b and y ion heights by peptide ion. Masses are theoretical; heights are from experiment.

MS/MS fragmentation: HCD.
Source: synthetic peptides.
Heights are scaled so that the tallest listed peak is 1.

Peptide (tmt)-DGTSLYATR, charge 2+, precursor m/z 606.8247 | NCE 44
[175.119] 0.90 = y(1)
[276.167] 0.13 = y(2)
[345.197] 0.36 = b(1)
[347.204] 0.11 = y(3)
[402.219] 0.11 = b(2)
[503.266] 0.28 = b(3)
[510.267] 0.09 = y(4)
[590.298] 1.00 = b(4)
[623.351] 0.05 = y(5)
[703.382] 0.63 = b(5)
[710.383] 0.05 = y(6)
[866.446] 0.18 = b(6)
[868.452] 0.43 = y(8)
[937.483] 0.04 = b(7)

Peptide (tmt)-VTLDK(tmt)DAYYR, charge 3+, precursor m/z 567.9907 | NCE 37
[175.119] 0.60 = y(1)
[329.239] 0.18 = b(1)
[338.182] 0.05 = y(2)
[430.286] 0.14 = b(2)
[501.246] 0.03 = y(3)
[508.331] 0.08 = b(5)(2+)
[522.787] 0.39 = y(6)(2+)
[543.370] 0.07 = b(3)
[565.845] 1.00 = b(6)(2+)
[572.283] 0.85 = y(4)
[580.301] 0.05 = y(7)(2+)
[601.363] 0.55 = b(7)(2+)
[636.843] 0.06 = y(8)(2+)
[658.397] 0.35 = b(4)
[682.895] 0.36 = b(8)(2+)
[687.367] 0.31 = y(9)(2+)
[764.427] 0.26 = b(9)(2+)
[1044.568] 0.05 = y(6)
[1159.594] 0.03 = y(7)
[1373.726] 0.06 = y(9)

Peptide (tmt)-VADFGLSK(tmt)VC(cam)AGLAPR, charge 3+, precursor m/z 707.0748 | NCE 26
[272.172] 0.13 = y(2)
[329.239] 0.20 = b(1)
[400.276] 0.07 = b(2)
[515.303] 0.60 = b(3)
[638.887] 0.13 = b(8)(2+)
[644.374] 0.13 = y(10)(2+)
[688.421] 0.20 = b(9)(2+)
[729.427] 0.07 = y(12)(2+)
[744.382] 0.07 = y(7)
[768.436] 0.07 = b(10)(2+)
[802.961] 1.00 = y(13)(2+)
[803.955] 0.47 = b(11)(2+)
[832.477] 0.20 = b(6)
[843.451] 0.07 = y(8)
[860.474] 0.07 = y(14)(2+)
[889.008] 0.20 = b(13)(2+)
[895.993] 0.33 = y(15)(2+)
[924.526] 0.33 = b(14)(2+)

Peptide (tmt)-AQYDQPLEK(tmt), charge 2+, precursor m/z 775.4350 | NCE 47
[301.207] 1.00 = b(1)
[376.276] 0.48 = y(1)
[429.266] 0.69 = b(2)
[505.318] 0.23 = y(2)
[592.329] 0.13 = b(3)
[618.402] 0.08 = y(3)
[707.356] 0.72 = b(4)
[715.455] 0.30 = y(4)
[835.415] 0.15 = b(5)
[843.514] 0.02 = y(5)
[932.468] 0.02 = b(6)
[958.541] 0.02 = y(6)

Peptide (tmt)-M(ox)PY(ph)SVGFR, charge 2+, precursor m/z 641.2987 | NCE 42
[175.119] 1.00 = y(1)
[322.187] 0.14 = y(2)
[377.206] 0.21 = b(1)
[379.209] 0.33 = y(3)
[453.199] 0.10 = y(7)(2+)
[478.277] 0.14 = y(4)
[565.309] 0.11 = y(5)
[903.388] 0.21 = b(5)
[905.392] 0.48 = y(7)
[960.410] 0.04 = b(6)

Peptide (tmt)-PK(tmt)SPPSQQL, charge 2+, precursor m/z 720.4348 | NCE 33
[132.102] 0.01 = y(1)
[260.160] 0.11 = y(2)
[434.786] 0.04 = b(4)(2+)
[483.313] 0.04 = b(5)(2+)
[526.829] 0.14 = b(6)(2+)
[572.304] 0.05 = y(5)
[590.858] 0.57 = b(7)(2+)
[654.887] 1.00 = b(8)(2+)
[669.357] 0.37 = y(6)
[684.481] 0.14 = b(2)
[756.389] 0.05 = y(7)
[771.513] 0.32 = b(3)
[1052.651] 0.08 = b(6)
[1180.709] 0.15 = b(7)

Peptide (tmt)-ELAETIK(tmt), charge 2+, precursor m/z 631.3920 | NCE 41
[359.213] 1.00 = b(1)
[376.276] 0.90 = y(1)
[472.297] 0.49 = b(2)
[489.360] 0.28 = y(2)
[543.334] 0.57 = b(3)
[590.407] 0.48 = y(3)
[672.377] 0.67 = b(4)
[719.450] 0.26 = y(4)
[773.424] 0.50 = b(5)
[790.487] 0.27 = y(5)
[886.508] 0.16 = b(6)
[903.571] 0.35 = y(6)

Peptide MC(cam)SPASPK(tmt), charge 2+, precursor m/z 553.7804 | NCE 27
[292.078] 0.59 = b(2)
[364.729] 0.66 = y(5)(2+)
[376.276] 0.05 = y(1)
[379.110] 0.49 = b(3)
[408.245] 0.60 = y(6)(2+)
[473.328] 0.96 = y(2)
[476.163] 0.02 = b(4)
[488.260] 0.10 = y(7)(2+)
[547.200] 0.07 = b(5)
[560.361] 0.39 = y(3)
[631.398] 0.13 = y(4)
[634.232] 0.10 = b(6)
[728.450] 1.00 = y(5)
[815.482] 0.64 = y(6)
[975.513] 0.02 = y(7)

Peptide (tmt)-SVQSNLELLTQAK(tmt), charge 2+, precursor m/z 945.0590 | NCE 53
[317.202] 1.00 = b(1)
[376.276] 0.15 = y(1)
[416.271] 0.41 = b(2)
[447.313] 0.08 = y(2)
[544.329] 0.30 = b(3)
[575.371] 0.02 = y(3)
[631.361] 0.14 = b(4)
[676.419] 0.02 = y(4)
[745.404] 0.23 = b(5)
[858.488] 0.05 = b(6)
[987.531] 0.06 = b(7)

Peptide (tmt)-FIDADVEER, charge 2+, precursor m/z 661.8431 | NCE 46
[175.119] 1.00 = y(1)
[304.162] 0.76 = y(2)
[377.239] 0.53 = b(1)
[433.204] 0.06 = y(3)
[490.323] 0.15 = b(2)
[532.273] 0.52 = y(4)
[605.350] 0.54 = b(3)
[647.299] 0.04 = y(5)
[676.387] 0.13 = b(4)
[718.337] 0.27 = y(6)
[791.414] 0.72 = b(5)
[833.364] 0.05 = y(7)
[890.482] 0.03 = b(6)
[946.448] 0.03 = y(8)
[1019.525] 0.01 = b(7)

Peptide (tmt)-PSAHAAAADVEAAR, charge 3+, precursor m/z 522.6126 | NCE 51
[175.119] 1.00 = y(1)
[246.156] 0.10 = y(2)
[311.679] 0.68 = b(4)(2+)
[317.193] 0.48 = y(3)
[347.198] 0.54 = b(5)(2+)
[382.716] 0.23 = b(6)(2+)
[414.255] 0.22 = b(2)
[418.235] 0.12 = b(7)(2+)
[446.236] 0.21 = y(4)
[485.292] 0.28 = b(3)
[545.304] 0.77 = y(5)
[622.351] 0.09 = b(4)
[660.331] 0.15 = y(6)
[731.368] 0.19 = y(7)
[802.405] 0.18 = y(8)
[873.442] 0.14 = y(9)
[944.480] 0.10 = y(10)

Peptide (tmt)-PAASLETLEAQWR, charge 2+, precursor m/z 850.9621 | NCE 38
[175.119] 1.00 = y(1)
[327.223] 0.07 = b(1)
[361.198] 0.19 = y(2)
[398.260] 0.79 = b(2)
[469.297] 0.58 = b(3)
[489.257] 0.10 = y(3)
[556.329] 0.52 = b(4)
[560.294] 0.90 = y(4)
[669.413] 0.36 = b(5)
[689.337] 0.14 = y(5)
[798.456] 0.47 = b(6)
[802.421] 0.10 = y(6)
[899.504] 0.49 = b(7)
[903.468] 0.39 = y(7)
[1012.588] 0.22 = b(8)
[1032.511] 0.19 = y(8)
[1141.630] 0.32 = b(9)
[1145.595] 0.11 = y(9)
[1212.667] 0.15 = b(10)
[1232.627] 0.31 = y(10)
[1303.664] 0.21 = y(11)
[1340.726] 0.09 = b(11)
[1374.701] 0.16 = y(12)

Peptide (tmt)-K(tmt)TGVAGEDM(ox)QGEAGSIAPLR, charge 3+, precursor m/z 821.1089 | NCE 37
[175.119] 0.18 = y(1)
[288.203] 0.01 = y(2)
[294.218] 0.04 = b(1)(2+)
[344.742] 0.04 = b(2)(2+)
[373.252] 0.13 = b(3)(2+)
[385.256] 0.22 = y(3)
[422.786] 0.23 = b(4)(2+)
[456.293] 0.17 = y(4)
[458.305] 0.21 = b(5)(2+)
[486.816] 0.11 = b(6)(2+)
[551.337] 0.24 = b(7)(2+)
[569.377] 0.08 = y(5)
[587.428] 0.07 = b(1)
[608.851] 1.00 = b(8)(2+)
[656.409] 0.07 = y(6)
[682.368] 0.08 = b(9)(2+)
[688.476] 0.02 = b(2)
[713.430] 0.27 = y(7)
[745.497] 0.04 = b(3)
[746.398] 0.06 = b(10)(2+)
[774.908] 0.04 = b(11)(2+)
[784.468] 0.34 = y(8)
[839.430] 0.06 = b(12)(2+)
[844.566] 0.07 = b(4)
[874.948] 0.02 = b(13)(2+)
[903.459] 0.01 = b(14)(2+)
[913.510] 0.09 = y(9)
[946.975] 0.01 = b(15)(2+)
[970.532] 0.29 = y(10)
[972.624] 0.02 = b(6)
[1098.590] 0.08 = y(11)
[1101.667] 0.03 = b(7)
[1216.694] 0.05 = b(8)
[1245.626] 0.01 = y(12)